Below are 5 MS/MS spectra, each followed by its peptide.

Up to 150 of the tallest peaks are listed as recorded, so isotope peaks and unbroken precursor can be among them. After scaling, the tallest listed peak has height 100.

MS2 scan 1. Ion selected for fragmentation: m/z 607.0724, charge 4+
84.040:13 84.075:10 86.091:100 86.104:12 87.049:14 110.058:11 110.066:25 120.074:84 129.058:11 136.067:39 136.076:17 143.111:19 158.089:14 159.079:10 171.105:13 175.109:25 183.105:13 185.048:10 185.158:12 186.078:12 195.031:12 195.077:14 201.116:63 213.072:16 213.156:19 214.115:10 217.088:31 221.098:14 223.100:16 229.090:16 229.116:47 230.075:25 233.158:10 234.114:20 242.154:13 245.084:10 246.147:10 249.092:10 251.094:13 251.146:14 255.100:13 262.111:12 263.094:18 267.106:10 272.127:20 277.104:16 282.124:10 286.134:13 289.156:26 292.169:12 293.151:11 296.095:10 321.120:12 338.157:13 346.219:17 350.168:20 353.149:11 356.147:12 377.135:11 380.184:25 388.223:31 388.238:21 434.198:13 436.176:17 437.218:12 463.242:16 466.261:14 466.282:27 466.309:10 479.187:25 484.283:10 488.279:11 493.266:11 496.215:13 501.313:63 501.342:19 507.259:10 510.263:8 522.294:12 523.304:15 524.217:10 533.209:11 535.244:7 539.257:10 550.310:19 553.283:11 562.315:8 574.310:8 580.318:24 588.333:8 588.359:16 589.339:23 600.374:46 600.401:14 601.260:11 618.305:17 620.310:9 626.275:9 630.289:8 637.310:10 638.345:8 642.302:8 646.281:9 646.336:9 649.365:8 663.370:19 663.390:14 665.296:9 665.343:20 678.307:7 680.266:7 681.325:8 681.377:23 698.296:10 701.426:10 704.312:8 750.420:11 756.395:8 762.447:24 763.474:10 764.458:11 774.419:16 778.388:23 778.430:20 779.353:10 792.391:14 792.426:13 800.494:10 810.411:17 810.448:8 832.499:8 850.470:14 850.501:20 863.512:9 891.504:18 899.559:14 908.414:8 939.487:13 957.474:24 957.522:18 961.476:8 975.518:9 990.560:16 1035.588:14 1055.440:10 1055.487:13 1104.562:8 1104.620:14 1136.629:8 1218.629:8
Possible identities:
1. DLGLEHLLVNNATGQSYVLVNR	0.90
Monoisotopic mass: 2424.2761 Da | From protein: Coproporphyrinogen III oxidase (cgoX, P32397) | Position in protein: 80-101 | Organism: Bacillus subtilis | Stretches of unproven order: D1-L2, L4-L8, A12-Q15, S16-Y17, N21-R22
Assigned peaks: imm(Y) 136.076; y1-NH3 158.089; b2 229.116; b3 286.134; y2 289.156; y3 388.238; y4-NH3 484.283; y4 501.313; y5 600.374; y7 850.470; b8 891.504; b9 990.560; b10 1104.620; b11 1218.629

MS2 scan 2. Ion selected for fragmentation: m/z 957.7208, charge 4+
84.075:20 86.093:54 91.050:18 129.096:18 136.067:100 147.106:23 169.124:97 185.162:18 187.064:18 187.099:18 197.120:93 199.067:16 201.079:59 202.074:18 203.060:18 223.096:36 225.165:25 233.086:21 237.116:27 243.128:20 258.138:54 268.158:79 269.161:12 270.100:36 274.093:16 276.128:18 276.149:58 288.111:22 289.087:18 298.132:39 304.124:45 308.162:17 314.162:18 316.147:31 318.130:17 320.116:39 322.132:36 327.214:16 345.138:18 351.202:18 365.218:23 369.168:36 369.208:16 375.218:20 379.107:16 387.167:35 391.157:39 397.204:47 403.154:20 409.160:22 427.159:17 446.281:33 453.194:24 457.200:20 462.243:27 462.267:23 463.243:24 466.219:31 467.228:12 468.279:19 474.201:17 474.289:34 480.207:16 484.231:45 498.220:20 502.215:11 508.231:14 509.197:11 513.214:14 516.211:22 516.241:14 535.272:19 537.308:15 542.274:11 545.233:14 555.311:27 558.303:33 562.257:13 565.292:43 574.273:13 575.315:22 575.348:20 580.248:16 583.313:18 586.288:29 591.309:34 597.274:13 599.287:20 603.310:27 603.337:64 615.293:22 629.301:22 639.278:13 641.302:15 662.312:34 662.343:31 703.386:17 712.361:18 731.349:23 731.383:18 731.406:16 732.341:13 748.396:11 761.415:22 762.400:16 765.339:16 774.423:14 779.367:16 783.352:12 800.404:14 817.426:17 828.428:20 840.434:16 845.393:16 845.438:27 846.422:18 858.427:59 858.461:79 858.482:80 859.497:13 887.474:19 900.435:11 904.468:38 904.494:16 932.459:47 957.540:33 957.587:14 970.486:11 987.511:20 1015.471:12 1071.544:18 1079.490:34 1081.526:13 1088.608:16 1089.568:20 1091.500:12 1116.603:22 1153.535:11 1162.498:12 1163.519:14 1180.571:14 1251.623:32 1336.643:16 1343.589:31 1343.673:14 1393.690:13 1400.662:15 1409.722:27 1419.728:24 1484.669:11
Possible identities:
1. RLGFEQNSM(ox)TYGTYASYSAVISDAELVPVAESVEK	0.90
Monoisotopic mass: 3826.8248 Da | From protein: Uncharacterized peptidase YqhT (yqhT, P54518) | Position in protein: 89-123 | Organism: Bacillus subtilis | Stretches of unproven order: R1-G3, T13-V27, V33-K35
Assigned peaks: b3 327.214; y3 375.218; y4 462.267; b4 474.289; y5-NH3 574.273; b5-NH3 586.288; y5 591.309; b5 603.337; y6 662.343; b6 731.383; y7 761.415; y8-H2O 840.434; b7 845.438; y8 858.461; a8 904.468; b8 932.459; b9 1079.490; b10-NH3 1163.519; b10 1180.571; b12-CH4SO 1336.643; b11 1343.589; b12 1400.662; b13-NH3 1484.669

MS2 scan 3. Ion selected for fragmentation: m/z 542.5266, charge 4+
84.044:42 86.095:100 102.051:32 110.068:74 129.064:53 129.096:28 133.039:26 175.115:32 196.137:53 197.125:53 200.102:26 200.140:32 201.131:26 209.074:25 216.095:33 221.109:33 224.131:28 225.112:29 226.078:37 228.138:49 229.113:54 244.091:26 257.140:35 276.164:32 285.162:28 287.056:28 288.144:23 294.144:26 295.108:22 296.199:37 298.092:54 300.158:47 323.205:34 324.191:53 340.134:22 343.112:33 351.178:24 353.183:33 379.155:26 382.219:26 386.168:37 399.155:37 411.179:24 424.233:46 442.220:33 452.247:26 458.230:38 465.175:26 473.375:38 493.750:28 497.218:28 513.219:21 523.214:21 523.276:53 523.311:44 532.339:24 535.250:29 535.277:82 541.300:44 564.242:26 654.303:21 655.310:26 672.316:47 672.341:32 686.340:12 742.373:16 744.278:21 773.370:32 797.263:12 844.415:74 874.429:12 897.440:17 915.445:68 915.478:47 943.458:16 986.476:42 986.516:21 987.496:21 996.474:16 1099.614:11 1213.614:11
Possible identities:
1. QIVEAVGGAENIAAATHC(cam)VTR	0.90
Monoisotopic mass: 2166.0852 Da | From protein: PTS system trehalose-specific EIIBC component (treP, P39794) | Position in protein: 10-30 | Organism: Bacillus subtilis | Stretches of unproven order: Q1-E10, N11-I12, H17-V19
Assigned peaks: imm(E-H2O) 84.044; imm(L/I) 86.095; y1 175.115; y2 276.164; b3-H2O 323.205; b3-NH3 324.191; b4-H2O 452.247; y8++ 458.230; y9++ 493.750; y5-H2O 654.303; y5-NH3 655.310; y5 672.316; y6 773.370; y7 844.415; y8-H2O 897.440; y8 915.445; y9 986.476; y11 1213.614

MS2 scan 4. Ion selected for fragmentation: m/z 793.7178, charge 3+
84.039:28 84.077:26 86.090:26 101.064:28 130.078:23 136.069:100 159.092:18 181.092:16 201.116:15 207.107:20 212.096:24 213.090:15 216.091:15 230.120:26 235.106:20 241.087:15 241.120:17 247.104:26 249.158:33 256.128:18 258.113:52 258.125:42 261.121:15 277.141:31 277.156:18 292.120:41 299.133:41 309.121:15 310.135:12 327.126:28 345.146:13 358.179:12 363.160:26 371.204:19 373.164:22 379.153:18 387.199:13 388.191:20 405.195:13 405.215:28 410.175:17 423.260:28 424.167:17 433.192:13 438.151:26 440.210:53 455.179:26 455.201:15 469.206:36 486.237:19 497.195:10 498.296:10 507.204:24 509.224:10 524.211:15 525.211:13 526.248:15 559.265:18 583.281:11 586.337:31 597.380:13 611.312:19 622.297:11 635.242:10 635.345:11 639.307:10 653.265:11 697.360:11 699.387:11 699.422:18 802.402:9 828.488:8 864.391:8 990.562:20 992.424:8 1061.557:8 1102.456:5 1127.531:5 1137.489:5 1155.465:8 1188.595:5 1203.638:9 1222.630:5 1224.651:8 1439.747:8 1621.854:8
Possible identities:
1. WALDPNNESQYAYQLYYIK	0.90
Monoisotopic mass: 2378.1219 Da | From protein: Oligopeptide-binding protein OppA (oppA, P24141) | Position in protein: 127-145 | Organism: Bacillus subtilis | Stretches of unproven order: W1-A2, N6-E8, S9-Q10, A12-Q14, L15-Y16, Y17-K19
Assigned peaks: imm(W) 159.092; b2 258.125; b3 371.204; y3 423.260; b4 486.237; b5 583.281; y5 699.422; y8 1061.557; b10-H2O 1137.489; y9 1224.651; y11 1439.747

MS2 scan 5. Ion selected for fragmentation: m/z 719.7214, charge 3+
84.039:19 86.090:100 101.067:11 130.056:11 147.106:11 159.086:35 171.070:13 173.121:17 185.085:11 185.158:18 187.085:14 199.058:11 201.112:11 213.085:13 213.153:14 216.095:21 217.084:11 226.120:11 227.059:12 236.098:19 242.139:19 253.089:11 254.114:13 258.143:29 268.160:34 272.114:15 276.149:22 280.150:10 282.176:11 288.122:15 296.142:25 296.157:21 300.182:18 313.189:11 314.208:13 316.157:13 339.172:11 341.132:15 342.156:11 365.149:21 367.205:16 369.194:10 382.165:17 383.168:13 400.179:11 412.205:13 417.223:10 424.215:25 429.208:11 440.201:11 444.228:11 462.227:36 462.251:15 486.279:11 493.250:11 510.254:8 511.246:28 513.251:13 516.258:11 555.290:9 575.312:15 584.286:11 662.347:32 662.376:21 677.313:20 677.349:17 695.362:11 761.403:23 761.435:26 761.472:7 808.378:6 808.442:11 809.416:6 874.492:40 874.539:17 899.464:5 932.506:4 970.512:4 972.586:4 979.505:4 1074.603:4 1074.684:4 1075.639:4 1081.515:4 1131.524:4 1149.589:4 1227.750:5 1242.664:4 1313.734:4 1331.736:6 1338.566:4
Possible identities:
1. (pyro)-QAIQSTTIAGETVIVSIWEK	0.90
Monoisotopic mass: 2156.1365 Da | From protein: (R,R)-butanediol dehydrogenase (bdhA, O34788) | Position in protein: 252-271 | Organism: Bacillus subtilis | Stretches of unproven order: Q1-I3, T6-E11, T12-V13, E19-K20
Assigned peaks: y2-H2O 258.143; a3 268.160; y2 276.149; b3 296.157; b4 424.215; int IWE 429.208; y3 462.227; b5 511.246; y4 575.312; y5 662.347; y6 761.403; y7 874.492; y18-NH3++ 979.505; y9 1074.603; y11-H2O 1242.664

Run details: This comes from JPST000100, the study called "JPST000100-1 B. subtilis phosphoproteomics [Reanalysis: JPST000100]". Sample origin: Bacillus subtilis. Sample conditions: extract: phosphopeptide enrichment. Proteins were proteolysed with trypsin. The measurements were made on TripleTOF 5600.